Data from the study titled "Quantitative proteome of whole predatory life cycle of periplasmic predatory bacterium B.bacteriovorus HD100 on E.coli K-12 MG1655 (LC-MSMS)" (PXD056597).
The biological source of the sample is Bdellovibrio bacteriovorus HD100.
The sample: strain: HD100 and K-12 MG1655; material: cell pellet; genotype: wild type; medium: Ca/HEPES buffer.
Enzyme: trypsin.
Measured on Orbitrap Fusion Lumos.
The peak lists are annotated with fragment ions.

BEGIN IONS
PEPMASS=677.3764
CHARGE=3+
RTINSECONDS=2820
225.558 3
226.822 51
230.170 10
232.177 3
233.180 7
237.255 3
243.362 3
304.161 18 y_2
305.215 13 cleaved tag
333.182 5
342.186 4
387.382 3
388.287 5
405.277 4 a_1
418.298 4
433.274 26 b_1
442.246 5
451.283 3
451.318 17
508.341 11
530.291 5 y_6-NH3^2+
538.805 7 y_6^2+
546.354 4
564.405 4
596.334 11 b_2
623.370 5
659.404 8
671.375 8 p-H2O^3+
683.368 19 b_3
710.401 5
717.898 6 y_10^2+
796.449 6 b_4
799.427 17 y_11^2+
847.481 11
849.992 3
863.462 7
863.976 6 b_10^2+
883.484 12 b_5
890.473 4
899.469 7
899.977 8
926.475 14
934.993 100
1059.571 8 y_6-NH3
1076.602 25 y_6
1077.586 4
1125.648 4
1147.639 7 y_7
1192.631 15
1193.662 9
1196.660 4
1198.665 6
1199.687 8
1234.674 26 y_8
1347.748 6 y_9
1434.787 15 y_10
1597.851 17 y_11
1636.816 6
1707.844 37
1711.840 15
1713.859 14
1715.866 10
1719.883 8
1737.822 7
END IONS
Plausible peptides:
#1 (+304.21)-QYSISAPNK(+304.21)EER 99%
Monoisotopic mass: 2029.1089 Da
Error: -0.8 ppm
Intensity explained: 36%
Bond coverage: 7 of 11
Source protein: Endonuclease/exonuclease/phosphatase domain-containing protein (Bd2451, Q6MKE5)